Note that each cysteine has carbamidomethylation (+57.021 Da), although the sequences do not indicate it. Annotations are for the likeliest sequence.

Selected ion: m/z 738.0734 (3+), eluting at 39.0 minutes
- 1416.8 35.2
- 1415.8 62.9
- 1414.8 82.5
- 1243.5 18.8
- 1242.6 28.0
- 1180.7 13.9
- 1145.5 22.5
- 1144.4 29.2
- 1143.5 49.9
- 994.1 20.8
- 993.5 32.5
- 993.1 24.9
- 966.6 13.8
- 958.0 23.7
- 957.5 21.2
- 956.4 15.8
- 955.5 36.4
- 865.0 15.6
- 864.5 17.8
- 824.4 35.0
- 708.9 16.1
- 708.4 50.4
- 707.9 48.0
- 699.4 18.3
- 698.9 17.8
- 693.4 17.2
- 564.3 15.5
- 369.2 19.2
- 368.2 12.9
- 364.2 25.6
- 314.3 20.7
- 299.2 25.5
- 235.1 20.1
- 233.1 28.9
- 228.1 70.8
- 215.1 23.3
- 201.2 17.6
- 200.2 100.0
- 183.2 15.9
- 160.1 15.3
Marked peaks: 200.2 a(2), 1414.8 y(12), 228.1 b(2), 1415.8 y(12)+i, 707.9 y(12)²⁺, 299.2 b(3), 993.1 y(18)²⁺, 957.5 y(17)²⁺, 369.2 b(4)-NH3, 698.9 y(12)-H2O²⁺, 864.5 y(15)²⁺, 1180.7 y(10), 966.6 y(8), 368.2 b(4)-H2O
Best candidate: NLASVSLIPHTIEVTNFQTK
P(correct): 90%
Formula: C99H162N26O31 | Explained intensity: 45% | Backbone bonds with an ion: 6 of 19 | Neutral mass: 2211.198 Da | Order taken from the database: N1-L2, S4-V5, S6-I8, P9-H10, T11-I12, E13-K20

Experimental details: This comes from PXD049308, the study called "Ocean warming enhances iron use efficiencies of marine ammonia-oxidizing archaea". The analysed material came from Nitrosopumilus maritimus SCM1. Sample details: strain: SCM1; material: whole cells; medium: trace metal clean medium with 1 mM ammonia. Proteins were cut into peptides with trypsin. The data come from Orbitrap Fusion. Fragment tolerance: 0.5 m/z.